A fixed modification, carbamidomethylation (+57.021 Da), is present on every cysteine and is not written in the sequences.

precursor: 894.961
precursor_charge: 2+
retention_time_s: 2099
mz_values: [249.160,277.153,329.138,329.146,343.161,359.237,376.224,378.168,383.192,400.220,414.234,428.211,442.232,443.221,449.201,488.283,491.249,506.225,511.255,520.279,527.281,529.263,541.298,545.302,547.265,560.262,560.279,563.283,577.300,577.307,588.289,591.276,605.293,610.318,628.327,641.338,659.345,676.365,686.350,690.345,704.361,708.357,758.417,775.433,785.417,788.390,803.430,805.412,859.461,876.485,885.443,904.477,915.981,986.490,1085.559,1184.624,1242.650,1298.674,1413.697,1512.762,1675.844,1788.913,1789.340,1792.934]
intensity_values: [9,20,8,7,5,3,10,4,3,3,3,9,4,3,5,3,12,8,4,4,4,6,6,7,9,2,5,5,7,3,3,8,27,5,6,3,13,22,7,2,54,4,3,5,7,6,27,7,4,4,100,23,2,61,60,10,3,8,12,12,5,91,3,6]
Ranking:
- LYVDGGVVTPENGEALR, 0.99
Chemical formula: C78H125N21O27
Calculated monoisotopic mass: 1787.9054 Da
Matched intensity: 81%
Backbone bonds with an ion: 13 of 16
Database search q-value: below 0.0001
Protein match: Metal-dependent hydrolase (CCNA_02012, A0A0H3C8R5)
Position in protein: 443-459
Measured neutral mass: 1787.907 Da
Fragment matches: 885.443 -> y8, 1788.913 -> precursor, 986.490 -> y9, 1085.559 -> y10, 704.361 -> b7, 803.430 -> b8, 605.293 -> b6, 904.477 -> b9, 676.365 -> a7, 277.153 -> b2, 659.345 -> y6, 1413.697 -> y14, 491.249 -> b4, 1512.762 -> y15, 1184.624 -> y11, 376.224 -> b3, 249.160 -> a2, 1298.674 -> y13, 785.417 -> b8-H2O, 329.146 -> internal-VDGG, 545.302 -> y5, 686.350 -> b7-H2O, 577.300 -> a6, 788.390 -> y7, 1675.844 -> y16, 775.433 -> a8, 876.485 -> a9, 378.168 -> internal-YVD, 488.283 -> y4, 641.338 -> y6-H2O, 359.237 -> y3, 443.221 -> y8^2+

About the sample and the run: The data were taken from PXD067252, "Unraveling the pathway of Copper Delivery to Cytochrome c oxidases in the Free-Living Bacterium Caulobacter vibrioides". Taxon: Caulobacter vibrioides NA1000. Experimental condition: strain: NA1000; material: whole cells. Enzyme: trypsin. Data acquired on timsTOF Pro.